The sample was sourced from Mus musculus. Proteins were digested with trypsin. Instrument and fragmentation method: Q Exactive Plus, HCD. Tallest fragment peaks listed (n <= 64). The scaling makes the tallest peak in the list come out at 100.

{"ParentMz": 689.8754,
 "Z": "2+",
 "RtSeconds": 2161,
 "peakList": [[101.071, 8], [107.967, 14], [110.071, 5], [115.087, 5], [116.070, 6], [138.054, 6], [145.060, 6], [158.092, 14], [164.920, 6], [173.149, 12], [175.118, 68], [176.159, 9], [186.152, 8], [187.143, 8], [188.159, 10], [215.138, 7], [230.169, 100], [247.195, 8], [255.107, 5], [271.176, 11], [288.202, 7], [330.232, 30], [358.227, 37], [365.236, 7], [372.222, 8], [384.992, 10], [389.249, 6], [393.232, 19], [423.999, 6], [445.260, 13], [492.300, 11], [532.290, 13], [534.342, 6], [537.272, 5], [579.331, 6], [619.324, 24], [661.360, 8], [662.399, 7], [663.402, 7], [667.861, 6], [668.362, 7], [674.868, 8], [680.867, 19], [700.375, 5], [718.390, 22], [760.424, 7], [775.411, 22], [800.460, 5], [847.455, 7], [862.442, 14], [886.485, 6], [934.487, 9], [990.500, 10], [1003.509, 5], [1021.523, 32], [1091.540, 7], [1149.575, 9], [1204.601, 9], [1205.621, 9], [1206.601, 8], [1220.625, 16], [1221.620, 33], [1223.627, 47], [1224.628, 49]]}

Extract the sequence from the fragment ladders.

With m/z 689.8754 and charge 2+, the precursor has a neutral mass of 1377.736 Da.

y series, reading in from the C-terminus, initial value water plus a proton (19.018):
y1 175.118: +156.100 = R
y2 288.202: +113.084 = L/I
y3 389.249: +101.047 = T
y? 661.360: +272.111 = a gap (residues unknown)
y? 760.424: +99.064 = V
y? 847.455: +87.031 = S
y? 934.487: +87.032 = S
y? 1021.523: +87.036 = S
From the last y ion to the intact peptide (MH+): 357.22 = Q with the terminal +229.16

b ladder as read from the N-terminus, with a proton (1.007) as the base:
b1 358.227: +357.220 = Q with the terminal +229.16
b2 445.260: +87.033 = S
b3 532.290: +87.030 = S
b4 619.324: +87.034 = S
b5 718.390: +99.066 = V
b6 775.411: +57.021 = G
b7 862.442: +87.031 = S
b8 990.500: +128.058 = Q
b9 1091.540: +101.040 = T
Step from the final b ion to the whole peptide (MH+ - H2O): 269.19 = a gap consistent with L/I + R

The matching sequence is (tmt)-QSSSVGSQTLR, which has a calculated mass of 1377.741 Da. Note that the steps do not separate L from I.

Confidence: firm
Peak identities: 230.169 = tag ion | 175.118 = y1 | 358.227 = b1 | 1021.523 = y10 | 330.232 = a1 | 619.324 = b4 | 718.390 = b5 | 775.411 = b6 | 680.867 = p-H2O++ | 862.442 = b7 | 158.092 = y1-NH3 | 445.260 = b2 | 532.290 = b3 | 271.176 = y2-NH3 | 990.500 = b8 | 934.487 = y9 | 661.360 = y6 | 187.143 = internal TL-CO | 101.071 = imm(Q) | 372.222 = y3-NH3 | 847.455 = y8 | 215.138 = internal TL | 288.202 = y2 | 760.424 = y7 | 1091.540 = b9 | 145.060 = internal GS | 389.249 = y3 | 700.375 = b5-H2O | 1003.509 = y10-H2O